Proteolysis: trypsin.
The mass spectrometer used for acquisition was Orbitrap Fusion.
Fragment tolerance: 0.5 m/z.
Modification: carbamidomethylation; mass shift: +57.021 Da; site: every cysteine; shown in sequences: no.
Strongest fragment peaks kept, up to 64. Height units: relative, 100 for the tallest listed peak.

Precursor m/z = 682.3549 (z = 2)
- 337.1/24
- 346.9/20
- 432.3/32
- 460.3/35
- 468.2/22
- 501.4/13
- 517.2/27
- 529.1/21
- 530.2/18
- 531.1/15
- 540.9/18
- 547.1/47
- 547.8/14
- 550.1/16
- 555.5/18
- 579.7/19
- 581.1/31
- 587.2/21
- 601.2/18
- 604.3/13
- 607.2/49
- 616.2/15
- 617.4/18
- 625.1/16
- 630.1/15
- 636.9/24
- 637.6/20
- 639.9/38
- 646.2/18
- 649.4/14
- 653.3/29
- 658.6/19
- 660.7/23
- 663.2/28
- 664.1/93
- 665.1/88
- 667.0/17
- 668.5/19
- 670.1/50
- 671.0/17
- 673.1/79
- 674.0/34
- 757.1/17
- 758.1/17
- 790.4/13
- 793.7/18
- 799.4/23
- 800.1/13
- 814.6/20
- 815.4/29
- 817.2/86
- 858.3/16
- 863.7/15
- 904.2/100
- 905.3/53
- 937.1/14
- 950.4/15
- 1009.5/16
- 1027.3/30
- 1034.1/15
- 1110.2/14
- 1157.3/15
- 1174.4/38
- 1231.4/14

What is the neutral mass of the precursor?
Multiplying (m/z − 1.00728) by 2 gives a neutral mass of 1362.695 Da.

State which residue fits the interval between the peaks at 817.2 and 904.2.
Spacing 87.0 -> serine (S), residue mass 87.0.

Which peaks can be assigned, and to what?
| m/z | ion |
|---|---|
| 337.1 | y3 +FGN |
| 550.1 | y5 +NV |
| 607.2 | y6 +G |
| 817.2 | y8 +PL |
| 904.2 | y9 +S |
| 460.3 | b5 |
| 547.1 | b6 +S |
| 757.1 | b8 +PL |
| 1027.3 | b11 +GNV |
| 1174.4 | b12 +F |
| 1231.4 | b13 +G |
| 529.1 | b6-H2O |
| 1009.5 | b11-H2O |
| 673.1 | parent-H2O(2+) |
| 905.3 | y9 isotope |

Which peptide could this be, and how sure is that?
LAFGASPLGNVFGN
Match probability: 99%

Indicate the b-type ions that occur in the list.
b5, b6, b8, b11, b12 and b13.

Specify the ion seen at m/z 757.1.
Identity of m/z 757.1: b8 - the first 8 residues (LAFGASPL), charge 1+.

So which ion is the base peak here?
m/z 904.2 represents y9, namely the last 9 residues (SPLGNVFGN), charge 1+.